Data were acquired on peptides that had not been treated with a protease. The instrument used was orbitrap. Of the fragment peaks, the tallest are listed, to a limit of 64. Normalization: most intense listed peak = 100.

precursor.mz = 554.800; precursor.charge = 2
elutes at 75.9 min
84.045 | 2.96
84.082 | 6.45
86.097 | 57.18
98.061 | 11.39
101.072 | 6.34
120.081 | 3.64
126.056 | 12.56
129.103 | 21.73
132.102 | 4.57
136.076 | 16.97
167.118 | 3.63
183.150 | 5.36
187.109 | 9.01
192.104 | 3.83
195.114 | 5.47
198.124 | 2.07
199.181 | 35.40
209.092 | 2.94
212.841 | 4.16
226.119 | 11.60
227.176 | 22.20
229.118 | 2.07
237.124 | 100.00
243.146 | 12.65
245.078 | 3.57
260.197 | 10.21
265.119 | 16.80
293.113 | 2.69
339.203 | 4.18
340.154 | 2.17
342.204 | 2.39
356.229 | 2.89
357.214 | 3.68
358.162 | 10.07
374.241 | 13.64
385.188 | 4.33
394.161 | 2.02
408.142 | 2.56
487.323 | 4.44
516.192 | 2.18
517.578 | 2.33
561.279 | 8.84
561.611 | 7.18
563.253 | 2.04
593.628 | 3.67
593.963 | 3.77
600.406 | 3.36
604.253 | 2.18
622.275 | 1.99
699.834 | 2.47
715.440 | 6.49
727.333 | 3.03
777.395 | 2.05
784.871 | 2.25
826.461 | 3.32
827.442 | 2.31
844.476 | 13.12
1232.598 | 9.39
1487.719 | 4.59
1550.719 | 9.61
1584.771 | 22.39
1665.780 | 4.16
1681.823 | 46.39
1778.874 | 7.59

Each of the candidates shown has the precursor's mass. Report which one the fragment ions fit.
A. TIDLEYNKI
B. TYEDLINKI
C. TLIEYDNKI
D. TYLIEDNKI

(B)
The number of matched b and y ions is 3 for A, 10 for B, 3 for C and 5 for D.

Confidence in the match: firm, 99%
Marked peaks: 132.102 [y1 +I] | 260.197 [y2 +K] | 374.241 [y3 +N] | 487.323 [y4 +I] | 600.406 [y5 +L] | 715.440 [y6 +D] | 844.476 [y7 +E] | 265.119 [b2 +TY] | 394.161 [b3 +E] | 622.275 [b5 +DL] | 356.229 [y3-H2O] | 357.214 [y3-NH3] | 826.461 [y7-H2O] | 827.442 [y7-NH3] | 604.253 [b5-H2O] | 237.124 [a2] | 199.181 [int LI-CO] | 227.176 [int LI] | 229.118 [int DL] | 243.146 [int NK] | 245.078 [int ED] | 293.113 [int YE] | 342.204 [int DLI] | 358.162 [int EDL] | 408.142 [int YED] | 84.045 [imm(E-H2O)] | 84.082 [imm(K-NH3)] | 86.097 [imm(L/I)] | 136.076 [imm(Y)]